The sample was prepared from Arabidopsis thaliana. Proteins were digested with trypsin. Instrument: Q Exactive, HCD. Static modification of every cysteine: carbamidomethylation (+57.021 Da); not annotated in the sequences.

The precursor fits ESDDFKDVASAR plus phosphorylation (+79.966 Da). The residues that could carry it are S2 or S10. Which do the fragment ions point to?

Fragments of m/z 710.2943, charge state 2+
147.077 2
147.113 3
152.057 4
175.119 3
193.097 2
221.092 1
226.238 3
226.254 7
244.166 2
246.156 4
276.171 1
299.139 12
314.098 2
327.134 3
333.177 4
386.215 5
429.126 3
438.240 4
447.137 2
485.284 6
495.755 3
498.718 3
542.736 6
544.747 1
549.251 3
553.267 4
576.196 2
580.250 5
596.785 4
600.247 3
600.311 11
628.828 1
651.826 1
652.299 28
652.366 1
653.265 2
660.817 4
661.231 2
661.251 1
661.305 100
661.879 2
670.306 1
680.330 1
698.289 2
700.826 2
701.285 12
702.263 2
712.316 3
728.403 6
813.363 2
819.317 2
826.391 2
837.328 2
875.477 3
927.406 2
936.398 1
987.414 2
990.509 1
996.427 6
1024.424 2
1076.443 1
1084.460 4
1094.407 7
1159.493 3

The ion evidence from b4 at 447.137, y6 at 698.289 and b7 at 837.328 matches a modified S10 and not a modification on S2. ESDDFKDVAS[+79.9663]AR, with S10 as the site.

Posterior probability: 99%
Ion assignments:
175.119	y1
246.156	y2
698.289	y6
826.391	y7
544.747	y9++
447.137	b4
837.328	b7
936.398	b8
386.215	y4-H3PO4
485.284	y5-H3PO4
600.311	y6-H3PO4
728.403	y7-H3PO4
875.477	y8-H3PO4
438.240	y8-H3PO4++
990.509	y9-H3PO4
495.755	y9-H3PO4++
553.267	y10-H3PO4++
596.785	y11-H3PO4++
314.098	b3-H2O
429.126	b4-H2O
576.196	b5-H2O
819.317	b7-H2O
661.305	precursor-H3PO4++
701.285	precursor-H2O++
276.171	int. FK